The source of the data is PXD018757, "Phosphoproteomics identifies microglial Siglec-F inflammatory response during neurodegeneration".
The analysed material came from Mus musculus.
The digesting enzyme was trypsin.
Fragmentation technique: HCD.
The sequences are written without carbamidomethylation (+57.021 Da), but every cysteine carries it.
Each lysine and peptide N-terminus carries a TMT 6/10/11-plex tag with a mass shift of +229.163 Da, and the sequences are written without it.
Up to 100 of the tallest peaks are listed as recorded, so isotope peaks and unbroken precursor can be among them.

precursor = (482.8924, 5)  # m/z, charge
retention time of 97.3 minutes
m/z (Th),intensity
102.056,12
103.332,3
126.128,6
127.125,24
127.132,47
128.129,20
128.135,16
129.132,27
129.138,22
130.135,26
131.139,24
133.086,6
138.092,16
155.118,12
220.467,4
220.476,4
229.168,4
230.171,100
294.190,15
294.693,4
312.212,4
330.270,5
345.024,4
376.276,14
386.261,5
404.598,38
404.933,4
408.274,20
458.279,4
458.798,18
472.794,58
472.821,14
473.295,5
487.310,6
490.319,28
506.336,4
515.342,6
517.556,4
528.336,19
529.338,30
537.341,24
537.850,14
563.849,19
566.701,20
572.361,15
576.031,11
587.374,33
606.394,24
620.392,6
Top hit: LDKELS(ph)IEKPNK, probability 0.99
Chemical formula: C94[13C]16H189N20[15N]4O32P
Calculated monoisotopic mass: 2409.4056 Da
Bond coverage: 9 of 11
Measured neutral mass: 2409.426 Da
Order not shown by the fragments: L1-D2, S6-I7
Fragment matches:
immonium E	102.056
tag reporter	126.128
tag reporter	127.125
tag reporter	127.132
tag reporter	128.129
tag reporter	128.135
tag reporter	129.132
tag reporter	129.138
tag reporter	130.135
tag reporter	131.139
whole tag	230.171
y3++	294.190
y3++ iso1	294.693
y1	376.276
b3++	408.274
b2	458.279
b4++	472.794
y4++	472.821
int. DK	473.295
int. KE	487.310
y2	490.319
y5-H2O++	528.336
b5++	529.338
y5++	537.341
b6-H3PO4++	563.849
y3	587.374
b7-H3PO4++	620.392